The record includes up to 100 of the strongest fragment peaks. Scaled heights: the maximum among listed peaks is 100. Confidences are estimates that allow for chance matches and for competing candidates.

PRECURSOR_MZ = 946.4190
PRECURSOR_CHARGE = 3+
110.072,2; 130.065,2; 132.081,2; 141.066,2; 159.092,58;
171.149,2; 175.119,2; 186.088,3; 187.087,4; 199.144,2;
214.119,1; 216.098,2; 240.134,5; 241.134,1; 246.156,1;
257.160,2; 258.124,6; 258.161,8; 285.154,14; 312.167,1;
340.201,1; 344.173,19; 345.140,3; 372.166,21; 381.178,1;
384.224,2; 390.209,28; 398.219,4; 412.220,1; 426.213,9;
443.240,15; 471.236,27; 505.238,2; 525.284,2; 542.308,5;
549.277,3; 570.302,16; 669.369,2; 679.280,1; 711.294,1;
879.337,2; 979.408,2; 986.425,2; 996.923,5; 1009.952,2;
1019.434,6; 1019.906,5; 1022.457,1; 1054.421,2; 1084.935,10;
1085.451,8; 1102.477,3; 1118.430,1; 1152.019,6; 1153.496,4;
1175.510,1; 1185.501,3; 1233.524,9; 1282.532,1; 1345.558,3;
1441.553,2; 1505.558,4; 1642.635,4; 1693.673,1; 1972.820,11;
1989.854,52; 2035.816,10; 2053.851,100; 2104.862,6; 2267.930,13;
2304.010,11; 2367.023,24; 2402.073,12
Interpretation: GGAWVVVDPSINHC[+57.0215]GAVEM[+15.9949]YC[+71.0371]DGSAR
Confidence: 0.90
Modified residues: carbamidomethylation on C14, oxidation on M19 and propionamide on C21
Formula: C119H181N35O40S3
Mass error: -0.5 ppm
Cleavages seen: 15 of 25
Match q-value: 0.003
Source protein: Acetyl-CoA carboxylase, putative (Tb08.10K10.720, Q57YR7)
Position in protein: 1942-1967
Organism: Trypanosoma brucei
Observed mass: 2836.235 Da
Order not shown by the fragments: G1-A3, P9-N12, G15-V17, E18-Y20, G23-S24
Labelled peaks:
m/z 110.072: H immonium
m/z 159.092: W immonium
m/z 171.149: VV-28 internal
m/z 175.119: y1
m/z 186.088: b3
m/z 199.144: VV internal
m/z 216.098: GSA internal
m/z 246.156: y2
m/z 258.124: AW internal
m/z 344.173: a4
m/z 372.166: b4
m/z 390.209: y4
m/z 412.220: PSIN internal
m/z 443.240: a5
m/z 471.236: b5
m/z 505.238: y5
m/z 542.308: a6
m/z 549.277: PSINH internal
m/z 570.302: b6
m/z 669.369: b7
m/z 679.280: y6
m/z 1054.421: y9-64
m/z 1084.935: y19^2
m/z 1118.430: y9
m/z 1153.496: y10-64
m/z 1175.510: y21-17^2
m/z 1233.524: y22^2
m/z 1345.558: y12
m/z 1505.558: y13
m/z 1642.635: y14
m/z 1989.854: y18-64
m/z 2035.816: y18-18
m/z 2053.851: y18
m/z 2267.930: y20
m/z 2367.023: y21
m/z 2402.073: y22-64

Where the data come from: Organism of origin: Trypanosoma brucei. The study asks which proteins lie close to the flagellar tip protein CARP3, which is needed for social motility and tsetse fly salivary gland colonization in Trypanosoma brucei. Experimental condition: material: cells; time: bloodstream form. The protease used was trypsin. For these measurements the instrument was Q Exactive. Processing: isotope clusters collapsed and converted to charge 1; other peaks left as measured.